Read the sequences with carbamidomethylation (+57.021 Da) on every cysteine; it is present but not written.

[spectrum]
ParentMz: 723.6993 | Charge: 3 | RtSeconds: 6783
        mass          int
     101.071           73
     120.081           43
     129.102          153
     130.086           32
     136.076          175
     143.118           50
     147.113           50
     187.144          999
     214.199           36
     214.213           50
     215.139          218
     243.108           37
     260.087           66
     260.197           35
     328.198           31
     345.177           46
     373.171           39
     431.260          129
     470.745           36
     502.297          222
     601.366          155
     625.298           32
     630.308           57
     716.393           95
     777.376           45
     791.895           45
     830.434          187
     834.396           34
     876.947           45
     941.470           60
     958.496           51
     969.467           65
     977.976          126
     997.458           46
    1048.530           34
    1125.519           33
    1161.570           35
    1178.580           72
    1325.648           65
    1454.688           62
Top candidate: TLSDGLKEFGYQNDVAGNIK
Reliability: 99%
Mods: none; Theoretical neutral mass: 2168.0750 Da; Intensity explained: 88%; Cleavages seen: 15 of 19; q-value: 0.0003; Precursor neutral mass: 2168.076 Da; Order taken from the database: T1-L2, S3-D4, G5-L6, G17-N18
Peak assignments:
  187.144 a2
  502.297 y5
  215.139 b2
  830.434 y8
  136.076 imm. Y
  601.366 y6
  129.102 y1-H2O
  431.260 y4
  977.976 y18(2+)
  716.393 y7
  101.071 imm. Q
  1178.580 y11
  260.087 int. SDG
  969.467 y18-NH3(2+)
  1325.648 y12
  1454.688 y13
  941.470 y9-NH3
  958.496 y9
  147.113 y1
  791.895 y14(2+)
  876.947 y16(2+)
  120.081 imm. F
  373.171 int. LSDG
  243.108 int. QN
  470.745 y9-H2O(2+)
  260.197 y2
  834.396 b15(2+)
  1048.530 b10
  130.086 y1-NH3

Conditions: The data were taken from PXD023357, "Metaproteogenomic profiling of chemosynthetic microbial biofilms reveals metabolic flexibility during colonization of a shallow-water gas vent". The sample: organism: microbial mat metagenome (Epsilon- and Gammaproteobacteria); material: filamentous microbial biofilm; setting: shallow-water marine gas vent, about 3 m depth; extract: total protein, Laemmli buffer and urea, in-gel trypsin digest; method: label-free nanoLC-MS/MS, C18, Q Exactive HF, data-dependent acquisition. Protease: trypsin.